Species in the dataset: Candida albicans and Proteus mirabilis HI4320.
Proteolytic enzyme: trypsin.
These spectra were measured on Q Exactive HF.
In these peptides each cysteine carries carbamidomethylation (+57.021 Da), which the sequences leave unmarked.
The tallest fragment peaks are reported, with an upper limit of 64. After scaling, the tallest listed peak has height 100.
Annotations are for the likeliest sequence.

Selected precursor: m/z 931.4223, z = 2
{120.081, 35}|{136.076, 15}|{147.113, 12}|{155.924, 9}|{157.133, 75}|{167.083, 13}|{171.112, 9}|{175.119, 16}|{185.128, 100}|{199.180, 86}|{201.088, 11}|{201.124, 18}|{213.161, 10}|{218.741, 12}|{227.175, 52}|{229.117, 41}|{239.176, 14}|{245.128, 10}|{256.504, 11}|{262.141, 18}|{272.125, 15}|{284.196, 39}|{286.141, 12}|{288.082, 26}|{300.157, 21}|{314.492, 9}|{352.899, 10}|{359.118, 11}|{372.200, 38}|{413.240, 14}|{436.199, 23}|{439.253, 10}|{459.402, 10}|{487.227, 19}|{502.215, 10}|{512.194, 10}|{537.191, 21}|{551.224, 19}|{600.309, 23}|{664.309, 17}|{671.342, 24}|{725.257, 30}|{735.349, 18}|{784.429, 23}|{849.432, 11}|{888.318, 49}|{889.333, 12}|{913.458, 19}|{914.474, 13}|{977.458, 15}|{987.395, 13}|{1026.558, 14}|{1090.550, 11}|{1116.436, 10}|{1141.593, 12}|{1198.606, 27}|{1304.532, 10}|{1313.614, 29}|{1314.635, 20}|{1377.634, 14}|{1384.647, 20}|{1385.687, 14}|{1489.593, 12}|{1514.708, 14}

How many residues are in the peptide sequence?
Residue count: 16.

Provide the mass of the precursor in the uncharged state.
1860.830 Da, obtained as 2 × (m/z − 1.00728).

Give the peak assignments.
y1 (147.113); y2 (262.141); y4 (537.191); y6 (725.257); y7 (888.318); y8 (987.395); y9 (1116.436); y11 (1304.532); b2 (227.175); a2 (199.180); int PST (286.141); int PSTSE (502.215); immonium F (120.081); immonium Y (136.076)

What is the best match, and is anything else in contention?
IIFPSTSEVYGMCDDK
Confidence: firm

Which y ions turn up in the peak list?
y1, y2, y4, y6, y7, y8, y9 and y11.

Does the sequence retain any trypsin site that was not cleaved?
The peptide contains none.

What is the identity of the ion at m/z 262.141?
The ion observed at m/z 262.141 is y2. It represents the last 2 residues (DK), charge 1+.

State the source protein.
Bifunctional polymyxin resistance protein ArnA (arnA, B4ETL7, Proteus mirabilis), residues 427 to 442.